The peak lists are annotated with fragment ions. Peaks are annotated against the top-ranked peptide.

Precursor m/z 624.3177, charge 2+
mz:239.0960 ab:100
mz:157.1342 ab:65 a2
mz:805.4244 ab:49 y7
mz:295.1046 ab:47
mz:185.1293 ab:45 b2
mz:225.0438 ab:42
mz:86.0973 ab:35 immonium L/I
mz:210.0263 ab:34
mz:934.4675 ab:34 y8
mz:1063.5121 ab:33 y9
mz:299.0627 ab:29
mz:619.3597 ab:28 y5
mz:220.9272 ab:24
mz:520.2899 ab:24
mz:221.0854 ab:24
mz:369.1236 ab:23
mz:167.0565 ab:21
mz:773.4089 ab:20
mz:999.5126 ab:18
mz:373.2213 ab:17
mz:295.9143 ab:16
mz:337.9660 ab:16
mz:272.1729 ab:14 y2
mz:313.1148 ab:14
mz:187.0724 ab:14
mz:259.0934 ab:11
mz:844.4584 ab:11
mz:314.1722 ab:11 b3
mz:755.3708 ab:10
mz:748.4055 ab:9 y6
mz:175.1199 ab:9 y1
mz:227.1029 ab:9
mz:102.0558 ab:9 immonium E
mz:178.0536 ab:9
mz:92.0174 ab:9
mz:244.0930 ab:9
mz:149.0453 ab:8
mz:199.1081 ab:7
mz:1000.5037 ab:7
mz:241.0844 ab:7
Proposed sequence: ALEEGELFSPR [0.99]
Bonds covered: 7 of 10

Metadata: Enzyme used for proteolysis: trypsin. The data come from Q Exactive.